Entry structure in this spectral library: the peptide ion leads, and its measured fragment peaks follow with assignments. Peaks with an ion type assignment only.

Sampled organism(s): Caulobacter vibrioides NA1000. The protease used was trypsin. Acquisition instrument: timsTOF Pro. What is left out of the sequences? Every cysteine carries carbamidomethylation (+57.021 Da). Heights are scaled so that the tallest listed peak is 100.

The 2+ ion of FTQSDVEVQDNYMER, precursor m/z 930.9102
* 302.135 5 (internal SDV)
* 304.162 2 (y2)
* 359.171 12 (b3-H2O)
* 377.179 8 (b3)
* 431.176 4 (internal SDVE)
* 435.204 14 (y3)
* 464.211 3 (b4)
* 561.231 6 (b5-H2O)
* 562.218 2 (b5-NH3)
* 579.241 19 (b5)
* 598.259 6 (y4)
* 650.313 4 (a6)
* 660.293 16 (b6-H2O)
* 678.307 17 (b6)
* 712.311 15 (y5)
* 789.332 13 (b7-H2O)
* 806.846 8 (y13 2+)
* 807.355 12 (b7)
* 827.336 15 (y6)
* 857.372 4 (y14 2+)
* 888.399 4 (b8-H2O)
* 906.416 9 (b8)
* 955.394 29 (y7)
* 1034.476 6 (b9)
* 1054.455 23 (y8)
* 1166.475 2 (y9-NH3)
* 1183.507 31 (y9)
* 1282.564 2 (y10)
* 1484.643 3 (y12)
* 1594.668 12 (y13-H2O)
* 1860.805 100 (prec)
Estimated probability: 99%